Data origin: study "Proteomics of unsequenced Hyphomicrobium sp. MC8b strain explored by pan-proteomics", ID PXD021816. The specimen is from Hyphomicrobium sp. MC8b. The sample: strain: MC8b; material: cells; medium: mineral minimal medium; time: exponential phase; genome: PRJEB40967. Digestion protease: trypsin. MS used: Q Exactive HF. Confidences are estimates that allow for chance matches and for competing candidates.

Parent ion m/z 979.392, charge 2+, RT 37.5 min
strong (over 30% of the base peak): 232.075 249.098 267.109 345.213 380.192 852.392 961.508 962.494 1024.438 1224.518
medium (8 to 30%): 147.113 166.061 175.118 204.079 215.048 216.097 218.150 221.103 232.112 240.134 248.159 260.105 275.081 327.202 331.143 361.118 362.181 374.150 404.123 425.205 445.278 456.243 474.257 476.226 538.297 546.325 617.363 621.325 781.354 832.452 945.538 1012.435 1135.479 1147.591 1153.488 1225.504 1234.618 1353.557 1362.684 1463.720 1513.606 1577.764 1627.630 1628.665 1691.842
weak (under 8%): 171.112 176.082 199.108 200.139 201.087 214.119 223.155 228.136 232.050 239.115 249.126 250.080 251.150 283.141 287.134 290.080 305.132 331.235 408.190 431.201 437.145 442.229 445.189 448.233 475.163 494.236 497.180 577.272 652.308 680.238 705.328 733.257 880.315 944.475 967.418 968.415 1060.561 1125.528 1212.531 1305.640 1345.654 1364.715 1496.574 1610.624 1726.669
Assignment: AC[+57.0215]VNC[+57.0215]EAEGDAC[+57.0215]FEPTK
Confidence in the match: 99%
Modified residues: carbamidomethylation on C2, carbamidomethylation on C5 and carbamidomethylation on C12
Calculated mass: 1956.7652 Da
Explained intensity: 38%
Bonds covered: 15 of 16
Protein match: Vitamin B12-dependent ribonucleotide reductase (SAMN04488557_1937, A0A1I7NFM8)
Protein positions: 324-340
Neutral mass: 1956.769 Da
Residues whose order the peaks leave open: A1-C2
Assignments: 147.113 (y1) | 248.159 (y2) | 345.213 (y3) | 474.257 (y4) | 621.325 (y5) | 781.354 (y6) | 852.392 (y7) | 967.418 (y8) | 1024.438 (y9) | 1153.488 (y10) | 1224.518 (y11) | 1353.557 (y12) | 1513.606 (y13) | 1627.630 (y14) | 232.075 (b2) | 331.143 (b3) | 445.189 (b4) | 327.202 (y3-H2O) | 456.243 (y4-H2O) | 1135.479 (y10-H2O) | 1496.574 (y13-NH3) | 1610.624 (y14-NH3) | 204.079 (a2) | 361.118 (int. C[+57.0215]EA) | 374.150 (int. C[+57.0215]VN) | 404.123 (int. NC[+57.0215]E) | 475.163 (int. NC[+57.0215]EA) | 968.415 (y8 isotope)